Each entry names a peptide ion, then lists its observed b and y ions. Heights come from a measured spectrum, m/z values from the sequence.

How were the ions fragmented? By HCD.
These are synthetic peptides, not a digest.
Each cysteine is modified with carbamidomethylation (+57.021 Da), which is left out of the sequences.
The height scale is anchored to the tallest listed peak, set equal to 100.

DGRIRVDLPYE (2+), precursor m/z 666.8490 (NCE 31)
148.060 2 y1
311.124 5 y2
329.157 3 b3
349.209 11 b6^2
406.722 84 b7^2
408.177 27 y3
463.264 18 b8^2
511.791 8 b9^2
521.261 24 y4
593.322 14 b10^2
609.336 100 y10^2
697.410 5 b6
812.437 21 b7
925.521 2 b8
1004.541 4 y8

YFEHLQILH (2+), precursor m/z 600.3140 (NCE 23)
156.077 100 y1
269.161 21 y2
311.139 20 b2
380.727 13 y6^2
382.245 10 y3
409.695 1 b6^2
440.182 9 b3
445.248 32 y7^2
466.237 2 b7^2
510.303 14 y4
518.782 26 y8^2
522.779 1 b8^2
577.241 13 b4
623.388 21 y5
690.325 17 b5
760.446 24 y6
818.383 14 b6
889.489 24 y7
931.467 26 b7
1036.557 2 y8
1044.551 59 b8

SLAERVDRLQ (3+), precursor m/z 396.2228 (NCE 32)
147.076 5 y1
201.123 6 b2
260.160 1 y2
393.733 8 y6^2
416.262 5 y3
458.254 7 y7^2
493.773 100 y8^2
531.289 5 y4
550.315 13 y9^2
630.357 8 y5

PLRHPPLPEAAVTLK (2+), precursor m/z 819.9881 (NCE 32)
147.113 21 y1
260.197 21 y2
361.245 41 y3
367.245 30 b3
406.250 4 b7^2
460.313 13 y4
504.304 46 b4
519.298 11 b9^2
531.350 4 y5
554.817 46 b10^2
590.335 100 b11^2
601.357 5 b5
602.387 6 y6
639.870 52 b12^2
690.393 32 b13^2
746.935 11 b14^2
811.494 56 b7
828.483 15 y8
1037.589 11 b9
1108.626 5 b10
1135.672 29 y11
1179.663 15 b11
1272.731 11 y12
1278.732 17 b12

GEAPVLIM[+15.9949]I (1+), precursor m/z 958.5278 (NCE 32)
187.071 8 b2
258.108 34 b3
279.137 100 y2
355.161 25 b4
392.221 49 y3
454.230 36 b5
505.305 25 y4
567.314 99 b6
680.398 45 b7
701.427 66 y6
772.464 14 y7
827.433 25 b8

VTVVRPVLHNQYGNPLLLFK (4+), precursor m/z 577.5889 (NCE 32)
147.113 24 y1
201.123 24 b2
204.136 2 y3^2
294.181 45 y2
365.747 35 y6^2
407.265 25 y3
501.316 6 b9^2
520.349 57 y4
555.361 4 b5
558.338 12 b10^2
622.367 34 b11^2
633.433 14 y5
652.414 1 b6
670.055 2 y17^3
703.077 22 y18^3
703.899 13 b12^2
722.391 4 y12^2
730.486 34 y6
732.410 33 b13^2
736.760 25 y19^3
789.431 100 b14^2
837.957 2 b15^2
844.529 3 y7
864.567 9 b8
894.499 3 b16^2
901.551 13 y8
1001.625 7 b9
1064.614 8 y9
1115.668 3 b10
1192.672 3 y10

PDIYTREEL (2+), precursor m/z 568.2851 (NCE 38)
132.102 4 y1
213.087 100 b2
326.171 11 b3
489.234 1 b4
546.288 7 y4
647.336 32 y5
810.399 87 y6
923.483 61 y7
1004.468 2 b8
1038.510 74 y8